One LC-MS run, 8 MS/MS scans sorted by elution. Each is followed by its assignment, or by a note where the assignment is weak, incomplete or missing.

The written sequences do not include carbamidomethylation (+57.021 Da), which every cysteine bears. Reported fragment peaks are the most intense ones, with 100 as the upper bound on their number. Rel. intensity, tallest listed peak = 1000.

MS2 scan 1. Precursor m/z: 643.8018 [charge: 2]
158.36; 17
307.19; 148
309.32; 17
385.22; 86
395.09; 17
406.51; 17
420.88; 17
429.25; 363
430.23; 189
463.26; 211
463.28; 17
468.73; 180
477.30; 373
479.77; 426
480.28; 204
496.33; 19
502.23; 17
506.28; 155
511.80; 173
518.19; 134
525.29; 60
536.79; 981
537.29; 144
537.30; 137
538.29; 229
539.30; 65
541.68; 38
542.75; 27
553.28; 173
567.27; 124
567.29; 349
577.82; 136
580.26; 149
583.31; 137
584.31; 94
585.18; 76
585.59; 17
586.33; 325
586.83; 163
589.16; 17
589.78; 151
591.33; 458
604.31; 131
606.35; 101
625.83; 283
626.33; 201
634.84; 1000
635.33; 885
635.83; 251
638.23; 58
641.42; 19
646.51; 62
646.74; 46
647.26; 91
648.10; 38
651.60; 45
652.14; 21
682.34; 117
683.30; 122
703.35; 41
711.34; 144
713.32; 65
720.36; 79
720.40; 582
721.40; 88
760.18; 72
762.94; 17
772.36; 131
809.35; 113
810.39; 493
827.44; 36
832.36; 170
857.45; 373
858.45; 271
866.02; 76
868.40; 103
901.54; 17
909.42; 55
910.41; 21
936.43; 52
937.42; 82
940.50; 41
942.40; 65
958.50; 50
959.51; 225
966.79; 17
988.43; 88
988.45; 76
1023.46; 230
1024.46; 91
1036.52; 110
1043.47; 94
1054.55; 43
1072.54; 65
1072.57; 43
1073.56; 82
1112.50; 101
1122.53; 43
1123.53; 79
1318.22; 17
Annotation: 477.30: y5, 606.35: y6, 720.40: y7, 857.45: y8, 429.25: y8^2+, 958.50: y9, 479.77: y9^2+, 1072.54: y10, 536.79: y10^2+, 586.33: y11^2+, 430.23: b4, 567.29: b5, 810.39: b7, 703.35: y7-NH3, 940.50: y9-H2O, 1054.55: y10-H2O, 936.43: b9-H2O, 937.42: b9-NH3, 1023.46: b10-H2O, 1122.53: b11-H2O, 1123.53: b11-NH3, 1112.50: a11, 634.84: precursor-H2O^2+, 721.40: y7 isotope
ID: DVNTHNEGSSVK
Assignment confidence: 99%
Modified residues: none
Formula: C51H83N17O22
Species: Saccharomyces cerevisiae

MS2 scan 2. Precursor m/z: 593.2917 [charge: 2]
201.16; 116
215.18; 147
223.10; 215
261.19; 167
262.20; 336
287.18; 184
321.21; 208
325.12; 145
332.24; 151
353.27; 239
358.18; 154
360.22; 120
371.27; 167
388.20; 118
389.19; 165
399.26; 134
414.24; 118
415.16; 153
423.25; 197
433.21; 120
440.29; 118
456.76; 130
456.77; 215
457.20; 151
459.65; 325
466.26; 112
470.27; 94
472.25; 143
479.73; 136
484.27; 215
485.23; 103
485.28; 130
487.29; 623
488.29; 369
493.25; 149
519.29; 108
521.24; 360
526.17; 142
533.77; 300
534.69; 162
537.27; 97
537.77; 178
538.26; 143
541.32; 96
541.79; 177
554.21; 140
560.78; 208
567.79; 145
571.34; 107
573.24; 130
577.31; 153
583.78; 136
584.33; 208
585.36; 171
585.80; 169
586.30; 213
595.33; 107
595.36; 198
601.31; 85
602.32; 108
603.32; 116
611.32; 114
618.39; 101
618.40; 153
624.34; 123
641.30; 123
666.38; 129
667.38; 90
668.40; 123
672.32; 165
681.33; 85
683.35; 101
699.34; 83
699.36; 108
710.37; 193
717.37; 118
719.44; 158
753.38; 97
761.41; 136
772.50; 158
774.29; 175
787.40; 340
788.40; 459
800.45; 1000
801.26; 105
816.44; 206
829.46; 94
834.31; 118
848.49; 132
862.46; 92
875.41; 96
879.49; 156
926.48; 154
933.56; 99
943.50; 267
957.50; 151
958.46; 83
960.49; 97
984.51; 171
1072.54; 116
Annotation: 261.19: y2, 487.29: y4, 602.32: y5, 787.40: y7, 957.50: y9, 399.26: b4, 699.36: b7, 681.33: b7-H2O, 201.16: a2, 371.27: a4, 958.46: y9 isotope
ID: VEGLANDPENK
Assignment confidence: 70%

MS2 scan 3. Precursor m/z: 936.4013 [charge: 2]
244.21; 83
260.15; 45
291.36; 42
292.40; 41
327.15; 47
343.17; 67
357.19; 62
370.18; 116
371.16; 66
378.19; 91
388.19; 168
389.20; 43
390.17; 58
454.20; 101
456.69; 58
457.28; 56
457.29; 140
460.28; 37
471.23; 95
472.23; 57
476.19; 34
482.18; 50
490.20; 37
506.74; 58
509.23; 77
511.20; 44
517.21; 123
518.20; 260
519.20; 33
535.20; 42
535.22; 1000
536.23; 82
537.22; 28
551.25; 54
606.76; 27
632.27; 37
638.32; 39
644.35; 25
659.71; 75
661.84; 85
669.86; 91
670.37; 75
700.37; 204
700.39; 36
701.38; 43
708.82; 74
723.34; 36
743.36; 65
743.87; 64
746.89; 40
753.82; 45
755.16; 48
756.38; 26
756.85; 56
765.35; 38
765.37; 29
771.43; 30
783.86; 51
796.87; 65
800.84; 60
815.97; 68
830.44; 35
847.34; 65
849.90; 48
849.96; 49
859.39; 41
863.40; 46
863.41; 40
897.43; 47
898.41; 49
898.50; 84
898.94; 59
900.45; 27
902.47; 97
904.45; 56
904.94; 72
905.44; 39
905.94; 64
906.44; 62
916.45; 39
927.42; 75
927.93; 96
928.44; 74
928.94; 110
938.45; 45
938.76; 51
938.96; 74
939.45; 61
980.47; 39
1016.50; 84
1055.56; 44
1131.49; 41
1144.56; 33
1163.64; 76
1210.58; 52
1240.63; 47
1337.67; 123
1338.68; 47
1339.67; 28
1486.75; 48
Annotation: 457.29: y3, 700.37: y5, 900.45: y7, 1240.63: y10, 1337.67: y11, 388.19: b4, 535.22: b5, 632.27: b6, 370.18: b4-H2O, 517.21: b5-H2O, 518.20: b5-NH3, 389.20: b4 isotope, 519.20: b5-NH3 isotope, 536.23: b5 isotope, 1338.68: y11 isotope
ID: SGNEM(+15.99)PPQDAEGWFYK
Assignment confidence: 75%

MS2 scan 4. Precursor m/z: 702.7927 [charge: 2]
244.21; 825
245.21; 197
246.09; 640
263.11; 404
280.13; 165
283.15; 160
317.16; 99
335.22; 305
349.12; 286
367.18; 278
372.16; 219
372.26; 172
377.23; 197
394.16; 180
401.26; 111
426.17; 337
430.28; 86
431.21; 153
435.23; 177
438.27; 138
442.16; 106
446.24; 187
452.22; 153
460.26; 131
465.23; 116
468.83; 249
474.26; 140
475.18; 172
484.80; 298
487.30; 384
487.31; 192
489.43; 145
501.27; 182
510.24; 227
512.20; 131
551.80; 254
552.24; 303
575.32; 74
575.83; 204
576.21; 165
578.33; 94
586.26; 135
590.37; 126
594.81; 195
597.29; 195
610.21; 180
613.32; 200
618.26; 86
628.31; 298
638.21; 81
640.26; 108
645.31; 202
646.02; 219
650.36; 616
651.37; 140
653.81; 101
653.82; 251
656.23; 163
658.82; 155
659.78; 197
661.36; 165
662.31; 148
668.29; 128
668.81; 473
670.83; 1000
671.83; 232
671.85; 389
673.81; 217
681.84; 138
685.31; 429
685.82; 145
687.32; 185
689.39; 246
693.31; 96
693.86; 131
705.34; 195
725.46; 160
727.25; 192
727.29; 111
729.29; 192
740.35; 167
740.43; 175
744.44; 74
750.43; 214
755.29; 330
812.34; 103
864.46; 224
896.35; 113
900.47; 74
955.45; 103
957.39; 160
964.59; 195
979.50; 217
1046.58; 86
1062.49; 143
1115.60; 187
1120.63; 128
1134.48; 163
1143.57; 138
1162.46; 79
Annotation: 244.21: y2, 430.28: y3, 487.30: y4, 650.36: y5, 864.46: y7, 979.50: y8, 263.11: b2, 426.17: b3, 656.23: b5, 755.29: b6, 638.21: b5-H2O, 900.47: b7-H2O, 957.39: b8-H2O, 693.86: precursor-H2O^2+, 651.37: y5 isotope
ID: DM(+15.99)YDDVYGWPK
Assignment confidence: 99%
Modified residues: oxidation on M2
Formula: C64H85N13O21S
Species: Saccharomyces cerevisiae

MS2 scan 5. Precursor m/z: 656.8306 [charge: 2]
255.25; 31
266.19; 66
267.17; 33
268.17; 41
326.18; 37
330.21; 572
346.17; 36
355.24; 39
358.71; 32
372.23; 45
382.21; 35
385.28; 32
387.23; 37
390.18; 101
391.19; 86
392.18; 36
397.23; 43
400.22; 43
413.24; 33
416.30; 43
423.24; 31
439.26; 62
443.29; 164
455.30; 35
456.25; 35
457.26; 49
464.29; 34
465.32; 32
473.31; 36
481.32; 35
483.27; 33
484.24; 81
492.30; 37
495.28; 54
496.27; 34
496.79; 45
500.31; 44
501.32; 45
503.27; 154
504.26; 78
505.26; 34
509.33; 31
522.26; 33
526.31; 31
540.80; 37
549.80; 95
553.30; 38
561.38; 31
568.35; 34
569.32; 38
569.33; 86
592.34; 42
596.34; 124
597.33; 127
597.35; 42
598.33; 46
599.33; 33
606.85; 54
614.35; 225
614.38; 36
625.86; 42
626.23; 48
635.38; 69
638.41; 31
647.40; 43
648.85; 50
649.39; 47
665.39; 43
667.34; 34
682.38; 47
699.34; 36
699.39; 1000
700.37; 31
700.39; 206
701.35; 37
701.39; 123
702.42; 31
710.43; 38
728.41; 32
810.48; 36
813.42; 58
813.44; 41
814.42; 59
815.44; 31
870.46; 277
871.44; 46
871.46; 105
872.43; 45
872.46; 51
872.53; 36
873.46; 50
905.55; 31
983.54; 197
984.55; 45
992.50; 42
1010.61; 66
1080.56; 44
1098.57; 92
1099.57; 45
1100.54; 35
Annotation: 390.18: y3, 503.27: y4, 699.39: y6, 813.42: y7, 870.46: y8, 983.54: y9, 1098.57: y10, 549.80: y10^2+, 330.21: b3, 443.29: b4, 500.31: b5, 614.35: b6, 810.48: b8, 1010.61: b10, 1080.56: y10-H2O, 596.34: b6-H2O, 597.33: b6-NH3, 905.55: b9-H2O, 700.37: y6 isotope, 871.44: y8 isotope, 984.55: y9 isotope, 1099.57: y10 isotope
ID: TLDLGNPVLSM(+15.99)H
Assignment confidence: 99%
Modified residues: oxidation on M11
Formula: C56H93N15O19S
Species: Saccharomyces cerevisiae

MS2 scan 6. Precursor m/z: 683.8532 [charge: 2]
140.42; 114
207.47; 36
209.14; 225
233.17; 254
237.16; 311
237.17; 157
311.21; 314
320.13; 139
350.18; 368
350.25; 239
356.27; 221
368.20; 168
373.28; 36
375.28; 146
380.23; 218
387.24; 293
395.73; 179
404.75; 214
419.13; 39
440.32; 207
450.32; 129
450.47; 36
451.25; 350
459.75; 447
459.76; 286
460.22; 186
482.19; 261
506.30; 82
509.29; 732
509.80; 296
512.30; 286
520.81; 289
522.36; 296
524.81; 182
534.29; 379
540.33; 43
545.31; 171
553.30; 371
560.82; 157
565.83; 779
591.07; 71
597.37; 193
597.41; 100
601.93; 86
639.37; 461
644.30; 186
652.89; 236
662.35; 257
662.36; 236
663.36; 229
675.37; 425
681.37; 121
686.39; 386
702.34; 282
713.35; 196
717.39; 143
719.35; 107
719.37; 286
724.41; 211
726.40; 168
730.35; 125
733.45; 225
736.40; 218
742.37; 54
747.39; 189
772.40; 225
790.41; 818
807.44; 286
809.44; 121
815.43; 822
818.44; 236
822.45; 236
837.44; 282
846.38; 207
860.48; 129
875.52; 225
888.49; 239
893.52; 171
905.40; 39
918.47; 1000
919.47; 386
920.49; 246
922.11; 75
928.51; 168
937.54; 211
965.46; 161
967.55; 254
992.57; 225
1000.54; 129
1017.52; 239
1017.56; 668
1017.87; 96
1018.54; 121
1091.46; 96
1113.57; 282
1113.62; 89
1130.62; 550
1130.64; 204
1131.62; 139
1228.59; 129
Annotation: 237.16: y2, 350.18: y3, 1091.46: y10, 534.29: b4, 662.35: b5, 719.37: b6, 790.41: b7, 918.47: b8, 459.75: b8^2+, 1017.56: b9, 509.29: b9^2+, 1130.62: b10, 565.83: b10^2+, 639.37: b11^2+, 387.24: b3-H2O, 644.30: b5-H2O, 702.34: b6-NH3, 772.40: b7-H2O, 1000.54: b9-NH3, 1113.57: b10-NH3, 506.30: a4, 919.47: b8 isotope
ID: KFEEQGAQVLFA
Assignment confidence: 99%
Modified residues: none
Formula: C63H95N15O19
Species: Saccharomyces cerevisiae

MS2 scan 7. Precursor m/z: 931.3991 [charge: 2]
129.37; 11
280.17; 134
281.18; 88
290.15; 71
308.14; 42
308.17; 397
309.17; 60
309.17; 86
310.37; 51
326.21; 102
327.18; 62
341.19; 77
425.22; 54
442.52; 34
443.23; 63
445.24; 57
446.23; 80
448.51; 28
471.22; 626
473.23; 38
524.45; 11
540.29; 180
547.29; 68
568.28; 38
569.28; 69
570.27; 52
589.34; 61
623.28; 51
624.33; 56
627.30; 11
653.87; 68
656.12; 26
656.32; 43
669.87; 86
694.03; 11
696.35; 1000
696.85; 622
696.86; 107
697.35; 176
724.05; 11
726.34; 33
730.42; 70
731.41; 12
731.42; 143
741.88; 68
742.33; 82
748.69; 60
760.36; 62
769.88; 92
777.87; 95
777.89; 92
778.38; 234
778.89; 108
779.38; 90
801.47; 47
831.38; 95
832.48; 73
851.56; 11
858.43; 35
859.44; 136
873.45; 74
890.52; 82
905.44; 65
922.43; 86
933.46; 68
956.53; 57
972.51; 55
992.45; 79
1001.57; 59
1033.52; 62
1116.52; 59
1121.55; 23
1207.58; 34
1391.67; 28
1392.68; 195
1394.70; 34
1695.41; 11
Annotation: 1033.52: y8, 1207.58: y10, 1391.67: y12, 696.35: y12^2+, 777.87: y13^2+, 859.44: y14^2+, 308.17: b3, 471.22: b4, 568.28: b5, 742.33: b7, 992.45: b9, 290.15: b3-H2O, 1121.55: b10-H2O, 280.17: a3, 443.23: a4, 540.29: a5, 627.30: a6, 922.43: precursor-H2O^2+
ID: SGYYPSSSYFDSWSTK
Assignment confidence: 99%
Modified residues: none
Formula: C86H112N18O29
Species: Saccharomyces cerevisiae

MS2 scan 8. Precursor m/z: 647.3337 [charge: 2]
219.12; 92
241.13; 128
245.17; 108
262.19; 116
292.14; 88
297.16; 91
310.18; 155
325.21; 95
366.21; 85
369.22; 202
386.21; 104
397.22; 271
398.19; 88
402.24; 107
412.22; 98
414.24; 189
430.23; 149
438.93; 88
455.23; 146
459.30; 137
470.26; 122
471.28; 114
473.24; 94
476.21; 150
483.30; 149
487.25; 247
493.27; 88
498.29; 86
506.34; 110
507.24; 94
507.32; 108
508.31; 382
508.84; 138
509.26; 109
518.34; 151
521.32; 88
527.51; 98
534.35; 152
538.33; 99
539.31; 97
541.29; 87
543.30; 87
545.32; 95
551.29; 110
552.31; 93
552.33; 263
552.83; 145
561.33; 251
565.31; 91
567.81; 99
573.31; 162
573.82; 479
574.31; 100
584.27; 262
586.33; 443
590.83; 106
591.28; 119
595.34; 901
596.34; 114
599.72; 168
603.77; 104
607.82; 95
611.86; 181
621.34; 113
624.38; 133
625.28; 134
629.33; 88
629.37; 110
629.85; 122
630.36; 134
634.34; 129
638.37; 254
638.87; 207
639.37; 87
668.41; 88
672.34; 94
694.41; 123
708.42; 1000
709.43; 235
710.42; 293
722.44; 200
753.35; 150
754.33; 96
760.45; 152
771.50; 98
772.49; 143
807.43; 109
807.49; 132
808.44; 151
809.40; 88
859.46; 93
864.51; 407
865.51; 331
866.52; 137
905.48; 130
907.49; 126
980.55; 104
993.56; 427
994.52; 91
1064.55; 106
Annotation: 508.31: y3, 595.34: y4, 708.42: y5, 807.49: y6, 864.51: y7, 993.56: y8, 430.23: b4, 487.25: b5, 586.33: b6, 412.22: b4-H2O, 470.26: b5-NH3, 402.24: a4, 638.37: precursor-H2O^2+, 596.34: y4 isotope, 709.43: y5 isotope, 994.52: y8 isotope
ID: ATQEGVISFWR
Assignment confidence: 99%
Modified residues: none
Formula: C59H88N16O17
Species: Saccharomyces cerevisiae

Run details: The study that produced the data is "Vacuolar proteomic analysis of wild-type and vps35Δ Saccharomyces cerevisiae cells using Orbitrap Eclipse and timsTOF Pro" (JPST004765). The sample analysed here came from Saccharomyces cerevisiae. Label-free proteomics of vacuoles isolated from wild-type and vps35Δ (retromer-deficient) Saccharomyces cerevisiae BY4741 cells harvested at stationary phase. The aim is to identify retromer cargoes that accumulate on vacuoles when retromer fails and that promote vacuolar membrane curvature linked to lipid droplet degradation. Vacuoles isolated from stationary-phase yeast cells; label-free LC-MS/MS acquired on Orbitrap Eclipse and timsTOF Pro for cross-validation. Experimental condition: strain: BY4741; material: isolated vacuoles; genotype: wild type; time: stationary phase. The peptides result from digestion with trypsin. Fragments were measured at unit resolution, so match them within 0.5 m/z.